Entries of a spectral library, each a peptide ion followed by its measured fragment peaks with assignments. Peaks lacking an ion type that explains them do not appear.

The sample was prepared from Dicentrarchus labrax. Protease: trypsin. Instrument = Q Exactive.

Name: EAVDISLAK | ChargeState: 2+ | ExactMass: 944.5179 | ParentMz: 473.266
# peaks
- 72.081 | 100 (Imm-V)
- 84.045 | 9 (Imm-E-H2O)
- 84.081 | 7 (Imm-K-NH3)
- 86.097 | 66 (Imm-L/I)
- 102.055 | 14 (a1)
- 129.102 | 15 (y1-H2O)
- 130.086 | 6 (y1-NH3)
- 143.118 | 5 (internal-AV-CO)
- 147.113 | 16 (y1)
- 157.133 | 3 (internal-LA-CO)
- 171.113 | 2 (internal-AV)
- 173.092 | 24 (a2)
- 183.076 | 16 (b2-H2O)
- 185.129 | 3 (internal-LA)
- 187.108 | 4 (internal-VD-CO)
- 200.139 | 8 (y2-H2O)
- 201.087 | 13 (b2)
- 201.123 | 13 (y2-NH3)
- 215.103 | 11 (internal-VD)
- 218.150 | 21 (y2)
- 229.118 | 5 (internal-DI)
- 272.161 | 3 (a3)
- 282.145 | 10 (b3-H2O)
- 298.139 | 7 (internal-DIS-H2O)
- 316.150 | 9 (internal-DIS)
- 331.233 | 9 (y3)
- 397.172 | 10 (b4-H2O)
- 415.220 | 2 (internal-VDIS)
- 418.266 | 35 (y4)
- 429.235 | 3 (internal-DISL)
- 531.350 | 20 (y5)
- 646.376 | 30 (y6)
- 745.444 | 6 (y7)
How sure: 99%

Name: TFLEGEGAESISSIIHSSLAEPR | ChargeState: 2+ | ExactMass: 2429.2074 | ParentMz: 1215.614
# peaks
- 175.119 | 10 (y1)
- 187.072 | 7 (internal-EG)
- 221.128 | 39 (a2)
- 243.134 | 13 (internal-LE)
- 249.123 | 39 (b2)
- 255.145 | 11 (y2-NH3)
- 272.172 | 100 (y2)
- 300.155 | 6 (internal-LEG)
- 362.206 | 18 (b3)
- 401.214 | 9 (y3)
- 472.251 | 19 (y4)
- 491.250 | 5 (b4)
- 548.271 | 6 (b5)
- 585.336 | 15 (y5)
- 659.304 | 9 (b6-H2O)
- 672.367 | 21 (y6)
- 759.399 | 47 (y7)
- 787.365 | 10 (b8-H2O)
- 805.374 | 10 (b8)
- 877.461 | 5 (y17++)
- 896.458 | 81 (y8)
- 916.400 | 6 (b9-H2O)
- 934.419 | 10 (b9)
- 970.492 | 7 (y19++)
- 970.991 | 10 (b19-H2O++)
- 1003.442 | 6 (b10-H2O)
- 1009.542 | 51 (y9)
- 1091.552 | 6 (y21++)
- 1116.527 | 5 (b11-H2O)
- 1122.626 | 15 (y10)
- 1209.660 | 28 (y11)
- 1279.675 | 5 (y12-NH3)
- 1296.691 | 91 (y12)
- 1403.670 | 5 (b14-H2O)
- 1409.777 | 21 (y13)
- 1496.802 | 51 (y14)
- 1607.836 | 9 (y15-H2O)
- 1625.847 | 33 (y15)
- 1671.826 | 9 (b16)
- 1696.880 | 12 (y16)
- 1697.885 | 17 (y16 M+1)
- 1753.907 | 31 (y17)
- 1882.953 | 7 (y18)
- 1939.981 | 19 (y19)
- 2159.051 | 10 (b21)
How sure: 99%

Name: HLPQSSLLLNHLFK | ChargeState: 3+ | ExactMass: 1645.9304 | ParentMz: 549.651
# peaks
- 120.081 | 66 (Imm-F)
- 129.102 | 61 (y1-H2O)
- 130.086 | 37 (y1-NH3)
- 147.113 | 38 (y1)
- 198.124 | 9 (internal-PQ-CO)
- 200.140 | 13 (internal-LN-CO)
- 223.155 | 92 (a2)
- 226.119 | 34 (internal-PQ)
- 228.134 | 19 (internal-LN)
- 238.634 | 9 (b4++)
- 251.150 | 100 (b2)
- 252.109 | 22 (internal-NH)
- 294.181 | 19 (y2)
- 295.140 | 10 (internal-PQS-H2O)
- 313.151 | 13 (internal-PQS)
- 316.662 | 11 (b6-H2O++)
- 341.219 | 13 (internal-LLN)
- 365.193 | 35 (internal-LNH)
- 407.265 | 9 (y3)
- 476.261 | 16 (b4)
- 478.278 | 21 (internal-LLNH)
- 513.271 | 10 (internal-PQSSL)
- 544.325 | 18 (y4)
- 545.282 | 17 (b5-H2O)
- 632.314 | 27 (b6-H2O)
- 650.327 | 19 (b6)
- 658.367 | 21 (y5)
- 763.409 | 25 (b7)
- 771.451 | 47 (y6)
- 884.535 | 33 (y7)
- 1171.687 | 15 (y10)
How sure: 99%

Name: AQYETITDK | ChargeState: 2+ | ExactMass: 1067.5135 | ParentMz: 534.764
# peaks
- 84.081 | 16 (Imm-K-NH3)
- 86.097 | 24 (Imm-L/I)
- 129.102 | 12 (y1-H2O)
- 136.076 | 15 (Imm-Y)
- 147.112 | 26 (y1)
- 183.076 | 67 (b2-NH3)
- 200.103 | 100 (b2)
- 262.140 | 20 (y2)
- 275.103 | 10 (internal-YE-H2O)
- 293.113 | 23 (internal-YE)
- 363.168 | 11 (b3)
- 363.187 | 56 (y3)
- 376.151 | 16 (internal-YET-H2O)
- 394.160 | 11 (internal-YET)
- 476.272 | 12 (y4)
- 577.319 | 27 (y5)
- 706.363 | 24 (y6)
- 869.429 | 46 (y7)
How sure: 99%

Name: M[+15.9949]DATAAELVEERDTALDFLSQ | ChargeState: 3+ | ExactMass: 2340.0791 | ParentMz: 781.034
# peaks
- 173.092 | 5 (internal-AT)
- 199.072 | 15 (b2-CH4SO)
- 201.124 | 8 (internal-LS)
- 216.098 | 12 (y2-H2O)
- 217.082 | 30 (y2-NH3)
- 229.118 | 5 (internal-VE)
- 234.109 | 100 (y2)
- 235.109 | 9 (internal-DF-CO)
- 263.070 | 32 (b2)
- 263.102 | 9 (internal-DF)
- 270.109 | 8 (b3-CH4SO)
- 300.156 | 4 (internal-ALD)
- 329.183 | 6 (y3-H2O)
- 334.107 | 29 (b3)
- 347.193 | 7 (y3)
- 376.187 | 6 (internal-LDF)
- 417.144 | 18 (b4-H2O)
- 435.155 | 15 (b4)
- 488.182 | 14 (b5-H2O)
- 506.192 | 6 (b5)
- 559.219 | 5 (b6-H2O)
- 577.230 | 5 (b6)
- 688.261 | 6 (b7-H2O)
- 706.271 | 7 (b7)
- 819.355 | 7 (b8)
- 918.425 | 5 (b9)
- 1847.842 | 5 (b17)
How sure: 99%

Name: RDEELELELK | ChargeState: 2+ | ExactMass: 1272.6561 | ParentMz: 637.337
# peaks
- 101.108 | 8 (Imm-K)
- 102.056 | 37 (Imm-E)
- 129.103 | 87 (y1-H2O)
- 130.087 | 57 (y1-NH3)
- 147.113 | 80 (y1)
- 215.140 | 14 (internal-EL-CO)
- 242.187 | 14 (y2-H2O)
- 243.134 | 12 (internal-EL)
- 260.197 | 64 (y2)
- 371.230 | 17 (y3-H2O)
- 386.678 | 4 (b6++)
- 389.241 | 8 (y3)
- 401.178 | 5 (b3)
- 502.325 | 13 (y4)
- 530.223 | 18 (b4)
- 628.333 | 6 (parent-H2O++)
- 628.821 | 8 (parent-NH3++)
- 643.306 | 8 (b5)
- 744.349 | 7 (a6)
- 772.348 | 68 (b6)
- 857.439 | 7 (a7)
- 885.434 | 42 (b7)
- 986.481 | 23 (a8)
- 1014.475 | 100 (b8)
- 1099.562 | 11 (y9-H2O)
- 1127.557 | 21 (b9)
How sure: 99%